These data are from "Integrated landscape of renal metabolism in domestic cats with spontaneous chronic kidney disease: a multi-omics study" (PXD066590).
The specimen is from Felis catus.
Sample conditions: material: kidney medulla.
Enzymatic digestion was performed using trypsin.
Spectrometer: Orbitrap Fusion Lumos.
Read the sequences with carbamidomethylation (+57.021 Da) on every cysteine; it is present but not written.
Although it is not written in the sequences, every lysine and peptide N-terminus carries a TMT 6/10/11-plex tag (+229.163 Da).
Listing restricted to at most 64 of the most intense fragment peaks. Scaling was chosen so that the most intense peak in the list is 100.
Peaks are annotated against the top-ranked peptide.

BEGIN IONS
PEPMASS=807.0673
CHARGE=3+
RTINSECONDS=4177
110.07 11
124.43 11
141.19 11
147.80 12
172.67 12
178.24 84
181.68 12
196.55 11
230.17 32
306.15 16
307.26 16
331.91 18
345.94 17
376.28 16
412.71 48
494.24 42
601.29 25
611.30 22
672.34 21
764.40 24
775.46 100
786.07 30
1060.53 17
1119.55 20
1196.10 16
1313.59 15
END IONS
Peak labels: [(672.34, "y6"), (1119.55, "y11"), (611.30, "b3"), (306.15, "b3(2+)"), (412.71, "b5(2+)"), (494.24, "b6(2+)"), (601.29, "b8(2+)"), (110.07, "immonium H"), (230.17, "tag ion")]
Match: N[Deamidated]EHVNYVDVGGAYVGPTQNR [80%] or none of these [20%]
Precursor neutral mass: 2418.180 Da